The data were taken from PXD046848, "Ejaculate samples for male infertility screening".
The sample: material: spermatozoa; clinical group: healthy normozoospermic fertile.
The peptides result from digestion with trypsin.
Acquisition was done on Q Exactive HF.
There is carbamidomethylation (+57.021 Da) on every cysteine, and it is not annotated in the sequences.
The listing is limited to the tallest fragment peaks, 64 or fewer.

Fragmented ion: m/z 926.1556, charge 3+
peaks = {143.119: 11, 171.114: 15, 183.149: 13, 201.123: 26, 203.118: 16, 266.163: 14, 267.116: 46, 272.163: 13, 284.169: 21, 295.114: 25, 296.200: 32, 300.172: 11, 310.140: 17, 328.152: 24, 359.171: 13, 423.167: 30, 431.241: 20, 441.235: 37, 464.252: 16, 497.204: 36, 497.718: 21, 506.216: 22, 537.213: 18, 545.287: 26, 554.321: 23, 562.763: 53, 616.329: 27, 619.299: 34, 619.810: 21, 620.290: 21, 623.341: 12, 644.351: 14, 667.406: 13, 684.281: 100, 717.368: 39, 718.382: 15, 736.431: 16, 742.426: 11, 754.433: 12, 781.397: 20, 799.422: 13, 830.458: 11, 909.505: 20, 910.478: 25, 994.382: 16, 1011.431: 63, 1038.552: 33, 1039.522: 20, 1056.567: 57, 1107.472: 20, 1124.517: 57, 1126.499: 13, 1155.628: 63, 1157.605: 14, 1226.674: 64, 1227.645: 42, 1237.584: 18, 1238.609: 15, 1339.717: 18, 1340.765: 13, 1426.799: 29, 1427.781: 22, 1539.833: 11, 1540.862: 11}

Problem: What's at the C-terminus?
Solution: K, lysine.

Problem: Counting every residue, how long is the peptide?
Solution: It contains 24 residues.

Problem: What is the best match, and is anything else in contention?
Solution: M[Oxidation]FQNFPTELLLSLAVEPLTANFHK
Confidence in the match: 99%

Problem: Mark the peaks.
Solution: int. AV-CO 143.119, int. AV 171.114, int. LS 201.123, y2-H2O 266.163, a2 267.116, int. SLA 272.163, y2 284.169, b2 295.114, int. PTE-H2O 310.140, int. PTE 328.152, b3-CH4SO 359.171, b3 423.167, y3 431.241, int. PTEL 441.235, y8 2+ 464.252, b4 537.213, y4 545.287, int. PTELL 554.321, y5 616.329, int. PTELLL 667.406, b5 684.281, y6 717.368, y7 830.458, y8-H2O 909.505, y8-NH3 910.478, b8-NH3 994.382, b8 1011.431, y9-H2O 1038.552, y9-NH3 1039.522, y9 1056.567, b9-NH3 1107.472, b9 1124.517, y10 1155.628, y11 1226.674, b10 1237.584, y12 1339.717, y14 1539.833

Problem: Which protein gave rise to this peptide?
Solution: Gamma-glutamyl hydrolase (GGH, Q92820), residues 173 to 196.

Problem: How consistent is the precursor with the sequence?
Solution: The m/z should be 926.1508 in theory, so the error is +5.2 ppm.